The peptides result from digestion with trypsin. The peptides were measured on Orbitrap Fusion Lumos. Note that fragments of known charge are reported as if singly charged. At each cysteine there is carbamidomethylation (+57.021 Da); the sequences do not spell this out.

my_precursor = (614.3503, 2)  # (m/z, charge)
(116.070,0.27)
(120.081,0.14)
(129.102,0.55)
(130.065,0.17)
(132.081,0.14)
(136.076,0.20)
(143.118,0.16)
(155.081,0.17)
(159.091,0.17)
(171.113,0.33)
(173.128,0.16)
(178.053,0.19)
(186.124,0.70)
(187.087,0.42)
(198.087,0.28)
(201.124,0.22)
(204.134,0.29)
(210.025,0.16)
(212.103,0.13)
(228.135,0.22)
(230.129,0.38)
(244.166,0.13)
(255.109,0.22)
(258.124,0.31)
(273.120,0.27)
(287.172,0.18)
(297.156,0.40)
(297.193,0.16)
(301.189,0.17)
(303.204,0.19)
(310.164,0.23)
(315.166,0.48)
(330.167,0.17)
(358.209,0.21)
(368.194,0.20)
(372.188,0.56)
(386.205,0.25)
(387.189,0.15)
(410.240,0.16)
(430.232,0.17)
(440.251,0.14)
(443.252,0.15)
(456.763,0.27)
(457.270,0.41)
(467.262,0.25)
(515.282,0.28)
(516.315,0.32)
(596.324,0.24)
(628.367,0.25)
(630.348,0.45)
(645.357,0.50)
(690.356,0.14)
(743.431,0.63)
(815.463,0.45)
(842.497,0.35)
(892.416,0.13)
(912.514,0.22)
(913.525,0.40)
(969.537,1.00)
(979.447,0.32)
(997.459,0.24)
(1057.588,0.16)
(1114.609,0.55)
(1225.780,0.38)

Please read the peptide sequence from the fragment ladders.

Precursor (2+) at m/z 614.3503: neutral mass 1226.686 Da.

Series: y; read from: C-terminus; start: water plus a proton (19.018):
y1 116.070: +97.052 = P
y2 244.166: +128.096 = K
y3 301.189: +57.023 = G
y4 430.232: +129.043 = E
y6 630.348: +200.116 = perhaps L/I + S, or T + V (order unknown)
y7 743.431: +113.083 = L/I
y8 842.497: +99.066 = V
y9 913.525: +71.028 = A
y11 1057.588: +144.063 = perhaps G + S (order unknown)
y12 1114.609: +57.021 = G
Last y -> MH+ (whole peptide): 113.08 = L/I

The b series is read from the N-terminus and starts from a proton (1.007):
b2 171.113: +170.106 = perhaps A + V, or G + L/I (order unknown)
b3 228.135: +57.022 = G
b4 315.166: +87.031 = S
b5 386.205: +71.039 = A

From these steps alone: LGGSAVL<200.116>EGKP. L is written for L/I.

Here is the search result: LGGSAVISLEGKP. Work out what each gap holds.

200.116 = SL (calculated 200.116)
The whole peptide comes to 1226.687 Da, against 1226.686 measured.

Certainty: 0.99
Assignments: y1 at 116.070, a2 at 143.118, b2 at 171.113, b3 at 228.135, y2 at 244.166, internal GGSA at 273.120, a4 at 287.172, b4-18 at 297.156, y3 at 301.189, b4 at 315.166, internal SLE at 330.167, a5 at 358.209, b5-18 at 368.194, b5 at 386.205, internal SLEG at 387.189, y4 at 430.232, internal ISLE at 443.252, y9^2 at 457.270, b6-18 at 467.262, y6 at 630.348, y7 at 743.431, y8 at 842.497, y9 at 913.525, y11 at 1057.588, y12 at 1114.609